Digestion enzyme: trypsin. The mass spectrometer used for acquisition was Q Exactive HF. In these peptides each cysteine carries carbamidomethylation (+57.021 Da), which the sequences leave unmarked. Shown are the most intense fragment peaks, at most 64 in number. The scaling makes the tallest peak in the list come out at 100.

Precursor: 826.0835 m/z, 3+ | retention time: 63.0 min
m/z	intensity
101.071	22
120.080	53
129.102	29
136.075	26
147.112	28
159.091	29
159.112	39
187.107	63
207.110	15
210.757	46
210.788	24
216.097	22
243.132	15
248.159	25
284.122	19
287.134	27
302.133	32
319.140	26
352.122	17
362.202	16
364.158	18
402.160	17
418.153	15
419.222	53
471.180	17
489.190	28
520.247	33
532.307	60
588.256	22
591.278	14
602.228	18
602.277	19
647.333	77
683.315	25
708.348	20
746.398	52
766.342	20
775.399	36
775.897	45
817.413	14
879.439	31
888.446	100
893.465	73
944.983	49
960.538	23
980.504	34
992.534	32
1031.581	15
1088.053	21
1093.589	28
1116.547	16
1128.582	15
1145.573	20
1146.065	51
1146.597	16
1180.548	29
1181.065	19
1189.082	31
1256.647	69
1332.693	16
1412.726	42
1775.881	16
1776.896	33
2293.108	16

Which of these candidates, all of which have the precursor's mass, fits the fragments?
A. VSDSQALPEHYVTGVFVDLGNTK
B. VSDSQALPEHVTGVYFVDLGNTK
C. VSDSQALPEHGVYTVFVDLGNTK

Option: C; peptide: VSDSQALPEHGVYTVFVDLGNTK.

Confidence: confident
Interpreted peaks: 101.071 immonium Q; 120.080 immonium F; 129.102 y(1)-H2O; 136.075 immonium Y; 147.112 y(1); 159.112 a(2); 187.107 b(2); 216.097 int SQ; 248.159 y(2); 284.122 b(3)-H2O; 287.134 int SQA; 302.133 b(3); 362.202 y(3); 364.158 int PEH; 402.160 int DSQA; 418.153 int SDSQ; 419.222 y(4); 520.247 int PEHGV; 532.307 y(5); 588.256 b(6); 602.277 b(12)-NH3(2+); 647.333 y(6); 683.315 b(13)-H2O(2+); 746.398 y(7); 775.399 y(14)(2+); 775.897 y(14)(2+) M+1; 879.439 y(16)-H2O(2+); 888.446 y(16)(2+); 893.465 y(8); 944.983 y(17)(2+); 980.504 y(18)(2+); 992.534 y(9); 1088.053 y(20)(2+); 1093.589 y(10); 1145.573 y(21)(2+); 1146.065 y(21)(2+) M+1; 1189.082 y(22)(2+); 1256.647 y(11); 1412.726 y(13); 1775.881 y(16); 1776.896 y(16) M+1